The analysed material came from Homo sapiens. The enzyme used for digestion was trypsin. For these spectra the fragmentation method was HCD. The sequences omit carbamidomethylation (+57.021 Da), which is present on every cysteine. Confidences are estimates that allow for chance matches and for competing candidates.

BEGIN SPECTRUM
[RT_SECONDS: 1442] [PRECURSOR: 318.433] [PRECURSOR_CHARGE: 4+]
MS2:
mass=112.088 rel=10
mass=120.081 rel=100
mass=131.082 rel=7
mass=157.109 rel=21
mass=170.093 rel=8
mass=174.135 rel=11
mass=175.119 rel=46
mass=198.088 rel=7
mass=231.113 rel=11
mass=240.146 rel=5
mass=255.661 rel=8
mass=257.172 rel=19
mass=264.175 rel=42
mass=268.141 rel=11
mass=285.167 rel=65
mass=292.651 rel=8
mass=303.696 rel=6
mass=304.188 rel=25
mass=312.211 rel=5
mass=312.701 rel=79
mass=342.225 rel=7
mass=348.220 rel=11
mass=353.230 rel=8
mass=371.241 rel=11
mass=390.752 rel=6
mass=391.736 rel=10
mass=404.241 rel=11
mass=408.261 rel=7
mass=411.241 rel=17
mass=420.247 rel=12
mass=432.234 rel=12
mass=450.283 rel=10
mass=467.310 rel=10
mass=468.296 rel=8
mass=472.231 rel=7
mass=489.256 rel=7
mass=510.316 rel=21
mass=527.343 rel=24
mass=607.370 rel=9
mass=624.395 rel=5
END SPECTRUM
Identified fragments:
y1: 175.119
y4: 527.343
y4++: 264.175
y5: 624.395
y5++: 312.701
y6++: 348.220
y7++: 391.736
y8++: 420.247
b2: 285.167
b3: 432.234
b4: 489.256
y1-H2O: 157.109
y4-NH3: 510.316
y4-NH3++: 255.661
y5-NH3: 607.370
y5-NH3++: 304.188
y8-H2O++: 411.241
b2-NH3: 268.141
b4-NH3: 472.231
a2: 257.172
a3: 404.241
internal PVR: 353.230
internal PPVR: 450.283
imm. R-NH3: 112.088
imm. F: 120.081
ID: RQFGSAPPVRR (confidence 99%)
Modified residues: none; Theoretical neutral mass: 1269.7054 Da; Matched intensity: 83%; Taxon: Homo sapiens; Neutral mass: 1269.703 Da